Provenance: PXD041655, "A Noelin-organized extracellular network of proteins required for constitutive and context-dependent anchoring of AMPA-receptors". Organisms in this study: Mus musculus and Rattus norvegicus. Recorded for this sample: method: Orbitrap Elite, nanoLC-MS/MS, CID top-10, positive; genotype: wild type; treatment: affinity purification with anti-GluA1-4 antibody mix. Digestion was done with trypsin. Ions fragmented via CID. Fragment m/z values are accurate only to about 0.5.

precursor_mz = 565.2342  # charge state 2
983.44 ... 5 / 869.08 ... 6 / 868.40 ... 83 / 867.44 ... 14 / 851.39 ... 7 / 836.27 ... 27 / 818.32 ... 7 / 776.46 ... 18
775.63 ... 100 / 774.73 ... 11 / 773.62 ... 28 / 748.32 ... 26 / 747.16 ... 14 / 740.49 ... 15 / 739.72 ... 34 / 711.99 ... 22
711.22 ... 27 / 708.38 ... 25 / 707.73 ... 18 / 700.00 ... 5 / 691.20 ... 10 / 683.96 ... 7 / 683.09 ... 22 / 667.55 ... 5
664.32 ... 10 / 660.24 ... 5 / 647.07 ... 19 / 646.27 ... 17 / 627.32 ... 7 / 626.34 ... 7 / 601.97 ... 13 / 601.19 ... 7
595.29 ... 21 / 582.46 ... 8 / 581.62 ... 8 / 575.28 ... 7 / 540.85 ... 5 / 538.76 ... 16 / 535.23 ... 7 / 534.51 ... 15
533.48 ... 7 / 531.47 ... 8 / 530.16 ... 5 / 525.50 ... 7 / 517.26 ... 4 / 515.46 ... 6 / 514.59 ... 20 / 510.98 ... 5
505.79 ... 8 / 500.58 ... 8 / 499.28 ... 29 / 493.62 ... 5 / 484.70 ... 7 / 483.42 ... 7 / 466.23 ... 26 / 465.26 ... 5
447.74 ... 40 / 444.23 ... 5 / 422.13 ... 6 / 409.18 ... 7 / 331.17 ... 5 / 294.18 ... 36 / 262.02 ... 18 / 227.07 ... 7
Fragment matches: 294.18 y2 +FK, 409.18 y3 +N(+0.98), 466.23 y4 +G, 595.29 y5 +E, 708.38 y6 +L, 868.40 y7 +C(+57.02), 262.02 b2 +TC(+57.02), 422.13 b3 +C(+57.02), 535.23 b4 +L, 664.32 b5 +E, 836.27 b7 +GN(+0.98), 983.44 b8 +F, 851.39 y7-NH3, 517.26 b4-H2O, 646.27 b5-H2O, 818.32 b7-H2O
Plausible peptides:
* TC(+57.02)C(+57.02)LEGN(+0.98)FK (confidence 0.99)
PTMs: carbamidomethylation on C2, carbamidomethylation on C3 and deamidation on N7
Precursor error: -3.7 ppm
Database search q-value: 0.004
Precursor neutral mass: 1128.454 Da